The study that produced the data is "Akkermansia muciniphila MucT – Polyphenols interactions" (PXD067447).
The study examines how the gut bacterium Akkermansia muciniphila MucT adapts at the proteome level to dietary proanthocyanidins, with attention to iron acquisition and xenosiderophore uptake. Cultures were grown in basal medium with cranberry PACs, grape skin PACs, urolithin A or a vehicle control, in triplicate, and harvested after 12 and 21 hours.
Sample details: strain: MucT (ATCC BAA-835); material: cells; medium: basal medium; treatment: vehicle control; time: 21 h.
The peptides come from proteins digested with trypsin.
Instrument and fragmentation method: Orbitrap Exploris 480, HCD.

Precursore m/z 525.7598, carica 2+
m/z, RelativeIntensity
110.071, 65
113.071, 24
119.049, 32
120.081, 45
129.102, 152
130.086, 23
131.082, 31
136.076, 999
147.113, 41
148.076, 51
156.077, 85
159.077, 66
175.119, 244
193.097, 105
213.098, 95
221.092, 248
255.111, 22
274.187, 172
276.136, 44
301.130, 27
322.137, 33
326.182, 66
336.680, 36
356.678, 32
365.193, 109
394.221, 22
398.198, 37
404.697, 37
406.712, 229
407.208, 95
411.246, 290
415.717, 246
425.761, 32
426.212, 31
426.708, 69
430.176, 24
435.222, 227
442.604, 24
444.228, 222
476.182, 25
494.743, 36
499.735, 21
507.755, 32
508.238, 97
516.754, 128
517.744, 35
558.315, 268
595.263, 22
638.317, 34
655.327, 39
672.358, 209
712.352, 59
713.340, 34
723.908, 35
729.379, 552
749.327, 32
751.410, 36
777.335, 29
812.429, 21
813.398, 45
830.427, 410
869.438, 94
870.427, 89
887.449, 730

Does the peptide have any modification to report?
No, nothing to report.

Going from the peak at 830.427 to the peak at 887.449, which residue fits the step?
Between the peaks lies a gap of 57.022, matching glycine (G), for which the residue mass is 57.021.

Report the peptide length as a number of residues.
9 residues in total.

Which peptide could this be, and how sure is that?
YGTGNFHVR [99%]

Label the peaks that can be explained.
136.076,imm. Y
887.449,y8
729.379,y6
830.427,y7
411.246,y3
558.315,y4
221.092,b2
415.717,y7(2+)
175.119,y1
406.712,y7-H2O(2+)
435.222,y8-H2O(2+)
444.228,y8(2+)
672.358,y5
274.187,y2
516.754,prec-H2O(2+)
365.193,y6(2+)
193.097,a2
407.208,y7-NH3(2+)
869.438,y8-H2O
870.427,y8-NH3
159.077,internal GT
110.071,imm. H
712.352,y6-NH3
120.081,imm. F
813.398,y7-NH3
655.327,y5-NH3
336.680,y5(2+)
322.137,b3
356.678,y6-NH3(2+)
131.082,internal GT-CO
777.335,b7
476.182,b5-NH3
394.221,y3-NH3

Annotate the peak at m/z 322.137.
m/z: 322.137 | Ion: b3 | Description: the first 3 residues (YGT), charge 1+

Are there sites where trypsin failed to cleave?
None were missed.